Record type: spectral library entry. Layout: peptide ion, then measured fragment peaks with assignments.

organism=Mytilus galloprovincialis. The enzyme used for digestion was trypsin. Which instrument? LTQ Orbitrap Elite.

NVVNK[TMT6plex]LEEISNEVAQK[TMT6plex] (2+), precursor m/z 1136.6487
{186.123, 262} a2;{188.159, 72};{214.118, 201} b2;{229.167, 58};{230.170, 999} tag ion;
{253.241, 583};{253.254, 604};{255.248, 709};{257.255, 622};{257.267, 776};
{259.261, 758};{259.274, 657};{313.187, 52} b3;{313.243, 52};{351.310, 55};
{376.275, 200} y1;{487.306, 52} y2-NH3;{504.334, 184} y2;{575.370, 293} y3;{674.440, 105} y4;
{756.491, 168} a5;{784.487, 204} b5;{785.480, 48} y5-H2O;{843.472, 47};{869.569, 78} a6;
{897.565, 74} b6;{998.608, 59};{1004.548, 75} y7;{1026.613, 237} b7;{1108.417, 46};
{1117.627, 58} y8;{1127.652, 66} p-H2O++;{1155.658, 231} b8;{1240.732, 55};{1268.719, 57} b9;
{1469.794, 104} b11;{1477.743, 45};{1485.809, 45};{1598.832, 102} b12;{1684.663, 52}
Confidence: 99%

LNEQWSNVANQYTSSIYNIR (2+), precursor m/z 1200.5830
{101.070, 145} Imm-Q;{136.076, 223} Imm-Y;{175.119, 526} y1;{183.113, 212};{200.139, 163} a2;
{202.082, 180} SN internal;{211.108, 179} b2-NH3;{226.083, 155} NE-H2O internal;{228.134, 750} b2;{240.097, 162} EQ-H2O internal;
{243.109, 143} NQ internal;{244.093, 294} NE internal;{258.109, 223} EQ internal;{259.122, 283};{278.113, 160} YN internal;
{288.203, 148} y2;{301.150, 126} SNV internal;{314.146, 170} ANQ internal;{317.175, 402};{340.151, 143} b3-NH3;
{357.176, 442} b3;{372.151, 212} NEQ internal;{374.203, 124};{385.219, 177} y3-NH3;{402.247, 181} y3;
{565.308, 226} y4;{595.231, 164};{678.394, 142} y5;{765.426, 137} y6;{852.457, 335} y7;
{953.503, 377} y8;{1116.564, 426} y9;{1227.597, 137} y10-NH3;{1244.625, 231} y10;{1341.626, 195};
{1358.667, 311} y11;{1429.704, 999} y12;{1528.773, 177} y13;{1642.813, 181} y14;{1729.846, 504} y15
Confidence: 99%